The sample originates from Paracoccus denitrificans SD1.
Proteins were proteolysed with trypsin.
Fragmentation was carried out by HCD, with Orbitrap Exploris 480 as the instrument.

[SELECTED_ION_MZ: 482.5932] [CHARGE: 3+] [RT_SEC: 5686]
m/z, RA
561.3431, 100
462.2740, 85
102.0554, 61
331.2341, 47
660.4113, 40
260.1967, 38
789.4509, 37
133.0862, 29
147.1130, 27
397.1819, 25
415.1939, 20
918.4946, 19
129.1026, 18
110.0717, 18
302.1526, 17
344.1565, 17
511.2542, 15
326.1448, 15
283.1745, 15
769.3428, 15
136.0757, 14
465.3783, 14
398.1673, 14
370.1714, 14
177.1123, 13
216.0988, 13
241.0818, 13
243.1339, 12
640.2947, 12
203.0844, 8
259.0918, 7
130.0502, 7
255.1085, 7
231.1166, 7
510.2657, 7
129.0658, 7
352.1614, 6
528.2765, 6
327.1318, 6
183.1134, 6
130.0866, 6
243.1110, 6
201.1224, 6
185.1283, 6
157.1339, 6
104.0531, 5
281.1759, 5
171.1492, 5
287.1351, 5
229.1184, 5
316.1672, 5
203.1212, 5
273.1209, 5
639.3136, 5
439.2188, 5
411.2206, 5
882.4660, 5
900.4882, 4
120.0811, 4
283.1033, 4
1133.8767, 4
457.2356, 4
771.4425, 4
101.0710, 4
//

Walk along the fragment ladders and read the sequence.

The precursor, m/z 482.5932 with charge state 3+, has neutral mass 1444.758 Da.

y ions, from the C-terminus, starting at water plus a proton (19.018):
y1 147.1130: +128.0952 = K
y2 260.1967: +113.0837 = L/I
y3 331.2341: +71.0374 = A
y4 462.2740: +131.0399 = M
y5 561.3431: +99.0691 = V
y6 660.4113: +99.0682 = V
y7 789.4509: +129.0396 = E
y8 918.4946: +129.0437 = E
From the last y ion up to MH+: 527.27 = an unread stretch

b-ion ladder, read starting at the N-terminus, from a single proton (1.007):
b ion 129.0658: +128.0585 = a gap (could be Q, or A + G, in either order)
b ion 243.1110: +114.0452 = N
b ion 344.1565: +101.0455 = T
b ion 415.1939: +71.0374 = A
b ion 528.2765: +113.0826 = L/I

So far the sequence reads [gap 128.0585]NTALEEVVMALK, with masses in place of the unread parts. L = Leu or Ile.

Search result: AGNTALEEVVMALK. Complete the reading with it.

AG accounts for the 128.0585 gap (calc. 128.059).
Whole peptide: calculated 1444.760 Da, measured 1444.758.

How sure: 99%
Peak identities: 101.0710 -> a2; 102.0554 -> Imm-E; 104.0531 -> Imm-M; 129.0658 -> b2; 129.1026 -> y1-H2O; 130.0866 -> y1-NH3; 147.1130 -> y1; 157.1339 -> int AL-CO; 185.1283 -> int AL; 201.1224 -> int EV-CO; 203.0844 -> int MA; 203.1212 -> int VM-CO; 216.0988 -> int NT; 229.1184 -> int EV; 231.1166 -> int VM; 241.0818 -> int EE-H2O; 243.1110 -> b3; 243.1339 -> int LE; 255.1085 -> int GNT-H2O; 259.0918 -> int EE; 260.1967 -> y2; 273.1209 -> int GNT; 281.1759 -> y5 2+; 287.1351 -> int NTA; 302.1526 -> int VMA; 316.1672 -> int MAL; 326.1448 -> b4-H2O; 327.1318 -> b4-NH3; 331.2341 -> y3; 344.1565 -> b4; 397.1819 -> b5-H2O; 398.1673 -> b5-NH3; 415.1939 -> b5; 462.2740 -> y4; 510.2657 -> b6-H2O; 511.2542 -> b6-NH3; 528.2765 -> b6; 561.3431 -> y5; 639.3136 -> b7-H2O; 640.2947 -> b7-NH3; 660.4113 -> y6; 769.3428 -> b8-NH3; 771.4425 -> y7-H2O; 789.4509 -> y7; 900.4882 -> y8-H2O; 918.4946 -> y8